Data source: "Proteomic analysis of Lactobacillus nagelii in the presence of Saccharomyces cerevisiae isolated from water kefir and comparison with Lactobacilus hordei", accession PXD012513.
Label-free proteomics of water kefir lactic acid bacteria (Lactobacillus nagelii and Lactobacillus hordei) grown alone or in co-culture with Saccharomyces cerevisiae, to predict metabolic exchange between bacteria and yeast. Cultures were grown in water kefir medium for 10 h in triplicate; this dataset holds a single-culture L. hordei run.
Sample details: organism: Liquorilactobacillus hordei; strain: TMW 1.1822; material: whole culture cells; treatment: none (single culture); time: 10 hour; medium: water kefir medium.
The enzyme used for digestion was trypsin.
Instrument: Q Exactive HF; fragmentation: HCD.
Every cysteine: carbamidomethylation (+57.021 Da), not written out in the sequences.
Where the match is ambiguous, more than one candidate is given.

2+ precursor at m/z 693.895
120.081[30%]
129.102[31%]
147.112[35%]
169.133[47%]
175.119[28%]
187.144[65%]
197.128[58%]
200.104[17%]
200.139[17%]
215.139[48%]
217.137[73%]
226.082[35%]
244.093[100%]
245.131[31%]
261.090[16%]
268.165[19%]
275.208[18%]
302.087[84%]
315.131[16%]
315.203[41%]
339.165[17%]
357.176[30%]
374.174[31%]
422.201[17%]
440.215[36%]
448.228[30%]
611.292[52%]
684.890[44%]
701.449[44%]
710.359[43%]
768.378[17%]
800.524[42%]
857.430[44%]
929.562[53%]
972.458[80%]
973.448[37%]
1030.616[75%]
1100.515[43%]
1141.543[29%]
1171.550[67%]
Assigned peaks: y1-H2O at 129.102 | y1 at 147.112 | b2-H2O at 226.082 | b2 at 244.093 | y2 at 275.208 | b3-H2O at 339.165 | b3 at 357.176 | b4-H2O at 440.215 | precursor-H2O²⁺ at 684.890 | y6 at 701.449 | y7 at 800.524 | y8 at 929.562 | y9 at 1030.616
Plausible peptides:
- ENLTEVLEALKK, very high, 99%
Molecular formula: C61H107N15O21
Calculated mass: 1385.7766 Da
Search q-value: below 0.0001
Protein: Lipid II isoglutaminyl synthase (glutamine-hydrolyzing) subunit MurT (murT, A0A3S6QPL6)
Organism: Liquorilactobacillus hordei
Apparently also in the isolation window: ITAQDFVYSWR, 2+, precursor 693.34. Ions: y1 at 175.119 | b2 at 215.139 | y3 at 448.228 | y4 at 611.292 | y5 at 710.359 | y6 at 857.430 | y7 at 972.458 | y8 at 1100.515 | y9 at 1171.550